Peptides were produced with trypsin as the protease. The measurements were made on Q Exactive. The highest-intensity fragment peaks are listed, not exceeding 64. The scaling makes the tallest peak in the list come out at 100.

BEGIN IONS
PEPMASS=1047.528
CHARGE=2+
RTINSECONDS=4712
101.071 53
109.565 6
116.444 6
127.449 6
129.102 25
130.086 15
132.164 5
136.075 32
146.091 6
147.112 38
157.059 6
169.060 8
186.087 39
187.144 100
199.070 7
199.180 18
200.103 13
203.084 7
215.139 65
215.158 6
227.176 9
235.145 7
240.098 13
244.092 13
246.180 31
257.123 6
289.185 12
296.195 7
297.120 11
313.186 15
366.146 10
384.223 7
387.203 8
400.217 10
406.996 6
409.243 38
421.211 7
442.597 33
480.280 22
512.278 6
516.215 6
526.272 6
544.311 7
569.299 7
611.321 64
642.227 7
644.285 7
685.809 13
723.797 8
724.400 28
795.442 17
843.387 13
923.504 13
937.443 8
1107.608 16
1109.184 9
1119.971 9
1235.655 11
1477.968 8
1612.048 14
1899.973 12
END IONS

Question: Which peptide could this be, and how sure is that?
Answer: TLGQQDSEQALQAIMAYVK (confidence 99%)

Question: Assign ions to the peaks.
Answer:
101.071: imm Q
129.102: y(1)-H2O
130.086: y(1)-NH3
136.075: imm Y
147.112: y(1)
186.087: internal GQ
187.144: a(2)
200.103: internal QA
203.084: internal MA
215.139: b(2)
244.092: internal QD
246.180: y(2)
257.123: internal QQ
313.186: internal QAL
366.146: internal MAY
384.223: internal ALQA
387.203: internal AIMA
400.217: b(4)
409.243: y(3)
480.280: y(4)
611.321: y(5)
724.400: y(6)
795.442: y(7)
923.504: y(8)
1107.608: y(10)

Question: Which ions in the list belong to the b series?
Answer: b2 and b4.

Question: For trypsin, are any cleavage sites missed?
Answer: No.